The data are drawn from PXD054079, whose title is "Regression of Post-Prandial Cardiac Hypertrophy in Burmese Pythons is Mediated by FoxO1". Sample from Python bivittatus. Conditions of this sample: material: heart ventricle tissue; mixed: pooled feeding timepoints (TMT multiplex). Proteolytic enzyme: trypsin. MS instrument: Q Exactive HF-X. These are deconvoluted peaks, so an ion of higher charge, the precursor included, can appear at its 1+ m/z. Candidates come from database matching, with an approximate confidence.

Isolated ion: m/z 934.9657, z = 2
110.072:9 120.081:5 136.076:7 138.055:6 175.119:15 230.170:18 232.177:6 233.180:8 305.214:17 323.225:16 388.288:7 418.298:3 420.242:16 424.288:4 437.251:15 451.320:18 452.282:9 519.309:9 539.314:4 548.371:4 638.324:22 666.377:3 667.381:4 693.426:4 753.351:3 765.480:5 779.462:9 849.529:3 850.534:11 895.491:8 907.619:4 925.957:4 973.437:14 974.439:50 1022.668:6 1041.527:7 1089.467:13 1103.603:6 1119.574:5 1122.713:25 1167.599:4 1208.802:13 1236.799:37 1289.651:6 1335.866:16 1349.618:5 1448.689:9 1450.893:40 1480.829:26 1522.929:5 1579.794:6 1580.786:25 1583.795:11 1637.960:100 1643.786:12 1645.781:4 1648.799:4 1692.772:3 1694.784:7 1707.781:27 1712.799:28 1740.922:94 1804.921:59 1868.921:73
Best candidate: [TMTpro]-FSM[Oxidation]VM[Oxidation]ALDFSATGR
Chance of being right: 90%
Modifications: a TMTpro tag on the N-terminus, oxidation on M3 and oxidation on M5; Molecular formula: C75[13C]7H130N18[15N]2O25S2; Calculated mass: 1867.9133 Da; Bonds covered: 5 of 13; Taxon: Python bivittatus; Precursor neutral mass: 1867.917 Da
Fragment annotation:
110.072 9 unknown
120.081 5 Imm-F
136.076 7 unknown
138.055 6 unknown
175.119 15 y1+
230.170 18 unknown
232.177 6 unknown
233.180 8 unknown
305.214 17 intact tag
323.225 16 unknown
388.288 7 unknown
418.298 3 unknown
420.242 16 unknown
424.288 4 a1+
437.251 15 unknown
451.320 18 unknown
452.282 9 b1+
519.309 9 unknown
539.314 4 b2+
548.371 4 unknown
638.324 22 y6+
666.377 3 unknown
667.381 4 unknown
693.426 4 unknown
753.351 3 y7+
765.480 5 unknown
779.462 9 unknown
849.529 3 unknown
850.534 11 unknown
895.491 8 unknown
907.619 4 unknown
925.957 4 parent-H2O++
973.437 14 unknown
974.439 50 unknown
1022.668 6 unknown
1041.527 7 unknown
1089.467 13 unknown
1103.603 6 unknown
1119.574 5 y11-CH4SO+
1122.713 25 unknown
1167.599 4 b8-CH4SO+
1208.802 13 unknown
1236.799 37 unknown
1289.651 6 unknown
1335.866 16 unknown
1349.618 5 unknown
1448.689 9 unknown
1450.893 40 unknown
1480.829 26 unknown
1522.929 5 unknown
1579.794 6 unknown
1580.786 25 unknown
1583.795 11 unknown
1637.960 100 unknown
1643.786 12 unknown
1645.781 4 unknown
1648.799 4 unknown
1692.772 3 unknown
1694.784 7 unknown
1707.781 27 unknown
1712.799 28 unknown
1740.922 94 unknown
1804.921 59 unknown
1868.921 73 parent+